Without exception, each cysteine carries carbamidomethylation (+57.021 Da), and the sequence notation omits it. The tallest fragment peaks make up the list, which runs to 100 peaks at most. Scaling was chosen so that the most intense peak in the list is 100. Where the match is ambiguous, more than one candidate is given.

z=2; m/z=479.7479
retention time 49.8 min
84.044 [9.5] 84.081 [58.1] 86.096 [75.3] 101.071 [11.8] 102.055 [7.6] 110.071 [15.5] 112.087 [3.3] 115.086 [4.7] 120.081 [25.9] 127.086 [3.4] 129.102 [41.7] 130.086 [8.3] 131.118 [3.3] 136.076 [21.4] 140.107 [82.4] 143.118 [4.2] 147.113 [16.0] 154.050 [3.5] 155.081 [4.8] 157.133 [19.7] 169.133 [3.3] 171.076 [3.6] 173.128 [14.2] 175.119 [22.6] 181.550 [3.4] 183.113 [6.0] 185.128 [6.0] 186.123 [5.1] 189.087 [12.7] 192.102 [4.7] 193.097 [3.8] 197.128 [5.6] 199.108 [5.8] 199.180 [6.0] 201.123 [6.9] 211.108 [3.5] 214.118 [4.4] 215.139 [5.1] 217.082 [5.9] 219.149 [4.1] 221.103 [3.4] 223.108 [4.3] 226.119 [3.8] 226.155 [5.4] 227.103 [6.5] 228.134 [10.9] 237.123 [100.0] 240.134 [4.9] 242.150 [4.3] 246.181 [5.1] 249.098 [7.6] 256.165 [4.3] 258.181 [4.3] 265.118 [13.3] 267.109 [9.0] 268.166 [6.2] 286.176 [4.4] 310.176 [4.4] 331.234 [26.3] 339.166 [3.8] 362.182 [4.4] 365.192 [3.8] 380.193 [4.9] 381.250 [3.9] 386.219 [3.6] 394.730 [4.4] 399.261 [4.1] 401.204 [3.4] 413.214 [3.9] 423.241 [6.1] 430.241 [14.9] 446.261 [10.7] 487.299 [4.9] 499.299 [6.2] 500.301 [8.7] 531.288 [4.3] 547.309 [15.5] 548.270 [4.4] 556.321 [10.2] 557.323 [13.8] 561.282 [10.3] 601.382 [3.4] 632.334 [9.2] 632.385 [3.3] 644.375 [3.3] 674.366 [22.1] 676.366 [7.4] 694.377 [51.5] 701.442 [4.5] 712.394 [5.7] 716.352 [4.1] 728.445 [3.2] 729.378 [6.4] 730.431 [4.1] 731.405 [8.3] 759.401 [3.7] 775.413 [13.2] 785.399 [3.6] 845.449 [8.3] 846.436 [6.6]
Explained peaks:
ion	m/z
a2+	237.123
immonium K-NH3	84.081
y6+	694.377
y1-H2O+	129.102
immonium F	120.081
immonium Y	136.076
y1+	147.113
y5+	547.309
b2+	265.118
y4+	446.261
immonium E-H2O	84.044
y1-NH3+	130.086
immonium E	102.055
y6-H2O+	676.366
int(TVAE)	401.204
Best candidate: TYFTVAEK [fairly high, 95%]
Molecular formula: C45H67N9O14
Precursor error: +0.5 ppm
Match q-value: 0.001
Protein match: Cilia- and flagella-associated protein 44 (CFAP44, Q96MT7)
Location: 196-203
Protein's organism: Homo sapiens
Neutral mass: 957.481 Da

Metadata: Organisms in this study: Escherichia coli and Homo sapiens. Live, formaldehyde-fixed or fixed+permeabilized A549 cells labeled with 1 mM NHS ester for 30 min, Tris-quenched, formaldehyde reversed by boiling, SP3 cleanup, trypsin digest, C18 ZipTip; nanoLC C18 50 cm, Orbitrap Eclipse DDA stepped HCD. Experimental condition: strain: A549; material: cells; treatment: 4% formaldehyde fixation; dose: 1 mM labeling reagent; time: 30 min labeling; medium: Ham's F-12K with 10% FBS. The protease here was trypsin. Note that the data were acquired on Orbitrap Eclipse with HCD fragmentation.